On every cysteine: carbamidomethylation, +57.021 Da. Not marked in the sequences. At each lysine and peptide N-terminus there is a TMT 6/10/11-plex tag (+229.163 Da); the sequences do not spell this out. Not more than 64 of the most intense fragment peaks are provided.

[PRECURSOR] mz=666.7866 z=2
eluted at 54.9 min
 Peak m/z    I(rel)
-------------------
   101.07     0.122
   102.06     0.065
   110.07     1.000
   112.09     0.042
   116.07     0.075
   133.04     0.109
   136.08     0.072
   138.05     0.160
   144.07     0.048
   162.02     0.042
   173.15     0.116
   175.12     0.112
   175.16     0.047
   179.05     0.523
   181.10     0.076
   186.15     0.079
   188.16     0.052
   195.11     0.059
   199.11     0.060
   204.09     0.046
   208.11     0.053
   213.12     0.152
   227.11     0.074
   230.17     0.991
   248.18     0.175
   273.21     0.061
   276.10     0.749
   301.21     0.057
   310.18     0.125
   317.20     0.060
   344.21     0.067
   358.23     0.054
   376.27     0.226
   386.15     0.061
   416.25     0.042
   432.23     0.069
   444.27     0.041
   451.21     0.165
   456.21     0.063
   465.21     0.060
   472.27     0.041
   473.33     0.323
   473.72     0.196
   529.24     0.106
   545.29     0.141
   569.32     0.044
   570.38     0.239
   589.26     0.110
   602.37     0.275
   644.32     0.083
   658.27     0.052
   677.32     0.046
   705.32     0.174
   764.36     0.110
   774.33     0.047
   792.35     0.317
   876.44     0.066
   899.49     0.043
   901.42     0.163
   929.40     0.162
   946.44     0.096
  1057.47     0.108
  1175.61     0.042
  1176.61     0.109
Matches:
* WECSHQPC (confidence 0.99)
Mods: only the fixed ones
Formula: C53[13C]4H82N15[15N]O17S2
Calculated monoisotopic mass: 1331.5590 Da
Share of listed intensity explained: 55%
Bond coverage: 7 of 7
Cleavage: one end was not made by the enzyme
Order not shown by the fragments: none
Fragment ions:
m/z 101.07: immonium Q
m/z 102.06: immonium E
m/z 110.07: immonium H
m/z 133.04: immonium C(cam)
m/z 179.05: y1
m/z 230.17: intact tag
m/z 276.10: y2
m/z 386.15: y3-H2O
m/z 416.25: b1
m/z 456.21: b5-H2O 2+
m/z 465.21: b5 2+
m/z 529.24: b6 2+
m/z 545.29: b2
m/z 658.27: parent-NH3 2+
m/z 677.32: a3
m/z 705.32: b3
m/z 764.36: a4
m/z 792.35: b4
m/z 901.42: a5
m/z 929.40: b5
m/z 1057.47: b6

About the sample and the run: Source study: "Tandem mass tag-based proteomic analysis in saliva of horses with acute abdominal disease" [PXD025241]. The sample is from Equus caballus. Experimental condition: material: saliva; mixed conditions: acute abdominal disease and healthy horses with pooled internal standard. Digestion: trypsin. The peptides were measured on Q Exactive Plus.